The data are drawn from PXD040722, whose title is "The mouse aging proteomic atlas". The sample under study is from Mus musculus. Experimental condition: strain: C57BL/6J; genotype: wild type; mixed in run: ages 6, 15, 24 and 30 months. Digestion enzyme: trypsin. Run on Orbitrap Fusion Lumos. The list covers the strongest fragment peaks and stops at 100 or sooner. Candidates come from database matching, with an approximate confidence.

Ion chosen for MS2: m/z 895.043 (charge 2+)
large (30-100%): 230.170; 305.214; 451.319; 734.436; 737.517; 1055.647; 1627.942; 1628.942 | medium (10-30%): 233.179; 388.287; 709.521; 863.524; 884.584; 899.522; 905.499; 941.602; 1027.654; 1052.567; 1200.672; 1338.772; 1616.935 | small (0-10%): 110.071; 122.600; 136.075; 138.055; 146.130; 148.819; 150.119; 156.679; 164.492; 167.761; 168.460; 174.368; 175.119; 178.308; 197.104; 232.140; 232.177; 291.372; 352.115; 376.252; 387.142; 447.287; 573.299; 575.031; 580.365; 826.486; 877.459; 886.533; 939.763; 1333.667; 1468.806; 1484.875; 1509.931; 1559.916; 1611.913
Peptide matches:
  (+304.21)-K(+304.21)FGNPGEK(+304.21) (confident)
Modifications: a TMTpro tag on the N-terminus, a TMTpro tag on K1 and a TMTpro tag on K8 | Calculated monoisotopic mass: 1788.0716 Da | Backbone bonds with an ion: 6 of 7 | Observed mass: 1788.071 Da | Residues the ladder does not order: P5-G6
What each peak is: whole tag (305.21) | y1 (451.32) | y2 (580.37) | a1 (709.52) | y4 (734.44) | b1 (737.52) | b2 (884.58) | p-NH3++ (886.53) | y6 (905.50) | b3 (941.60) | a4 (1027.65) | y7 (1052.57) | b4 (1055.65) | b7 (1338.77)